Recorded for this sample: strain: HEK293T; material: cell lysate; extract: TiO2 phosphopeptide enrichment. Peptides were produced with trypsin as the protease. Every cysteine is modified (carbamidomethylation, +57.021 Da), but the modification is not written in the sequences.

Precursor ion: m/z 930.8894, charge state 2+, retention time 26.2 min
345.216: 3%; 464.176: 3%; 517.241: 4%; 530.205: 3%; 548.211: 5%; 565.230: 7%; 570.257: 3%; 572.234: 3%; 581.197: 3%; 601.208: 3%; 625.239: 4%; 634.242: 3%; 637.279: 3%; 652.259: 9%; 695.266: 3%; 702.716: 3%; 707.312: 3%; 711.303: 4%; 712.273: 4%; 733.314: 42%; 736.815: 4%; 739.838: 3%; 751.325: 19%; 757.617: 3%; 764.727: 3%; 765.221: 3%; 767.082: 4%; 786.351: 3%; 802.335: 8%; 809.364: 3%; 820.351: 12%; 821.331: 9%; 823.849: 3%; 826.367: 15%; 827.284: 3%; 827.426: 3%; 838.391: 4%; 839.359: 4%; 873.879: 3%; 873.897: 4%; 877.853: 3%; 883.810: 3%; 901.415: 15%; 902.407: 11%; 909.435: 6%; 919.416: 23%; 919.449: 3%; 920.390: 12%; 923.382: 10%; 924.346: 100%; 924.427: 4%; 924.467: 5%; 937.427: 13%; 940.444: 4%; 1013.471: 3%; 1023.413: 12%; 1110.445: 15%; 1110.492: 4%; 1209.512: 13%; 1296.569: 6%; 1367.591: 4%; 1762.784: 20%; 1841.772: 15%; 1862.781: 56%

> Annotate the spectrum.
int(DYNA)	464.176
b(5)	565.230
y(5)	625.239
b(6)-H2O	634.242
b(6)	652.259
y(6)	712.273
b(7)-H2O	733.314
b(7)	751.325
b(8)-H2O	820.351
b(8)-NH3	821.331
y(8)-H3PO4	826.367
y(7)	827.284
a(9)	909.435
b(9)-H2O	919.416
b(9)-NH3	920.390
y(8)	924.346
b(9)	937.427
y(9)	1023.413
y(10)	1110.445
y(11)	1209.512
y(12)	1296.569
y(13)	1367.591

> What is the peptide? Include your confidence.
TDYNASVSVPDSS(+79.97)GPER (prob. 90%); else TDYNASVSVPDS(+79.97)SGPER (prob. 10%)

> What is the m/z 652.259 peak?
What appears at m/z 652.259 is b(6), namely the first 6 residues (TDYNAS), charge 1+.